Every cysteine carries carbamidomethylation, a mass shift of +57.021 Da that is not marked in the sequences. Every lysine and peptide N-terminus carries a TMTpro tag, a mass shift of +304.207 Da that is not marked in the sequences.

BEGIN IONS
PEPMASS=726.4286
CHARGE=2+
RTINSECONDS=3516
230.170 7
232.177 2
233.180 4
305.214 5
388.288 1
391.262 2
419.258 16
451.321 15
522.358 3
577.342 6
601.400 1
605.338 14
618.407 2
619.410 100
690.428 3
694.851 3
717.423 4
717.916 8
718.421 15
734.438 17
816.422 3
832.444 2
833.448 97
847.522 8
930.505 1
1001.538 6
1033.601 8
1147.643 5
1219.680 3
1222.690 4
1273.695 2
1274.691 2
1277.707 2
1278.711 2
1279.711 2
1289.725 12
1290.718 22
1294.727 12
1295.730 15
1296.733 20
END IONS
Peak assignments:
mz,ion
619.41,y3
833.45,b4
734.44,y4
419.26,b1
718.42,b3
451.32,y1
605.34,b2
717.92,p-NH3++
1033.60,y6
847.52,y5
577.34,a2
1001.54,b6
305.21,intact tag
717.42,p-H2O++
690.43,a3
522.36,y2
816.42,b4-NH3
391.26,a1
601.40,y3-H2O
930.51,b5
Best match: NWLDPAK
ID confidence: 99%
Other possibilities: none
Error: -0.2 ppm; Matched intensity: 73%; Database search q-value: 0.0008; Precursor neutral mass: 1450.843 Da; Stretches of unproven order: none

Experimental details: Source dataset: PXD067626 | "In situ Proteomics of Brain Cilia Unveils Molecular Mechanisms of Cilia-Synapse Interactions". Organism: Mus musculus. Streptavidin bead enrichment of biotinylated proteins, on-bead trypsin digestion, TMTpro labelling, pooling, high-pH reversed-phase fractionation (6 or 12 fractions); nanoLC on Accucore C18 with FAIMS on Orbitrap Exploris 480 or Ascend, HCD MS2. The sample: extract: streptavidin-enriched biotinylated proteins; fraction: fraction 9. Peptides were produced with trypsin as the protease. These are HCD spectra.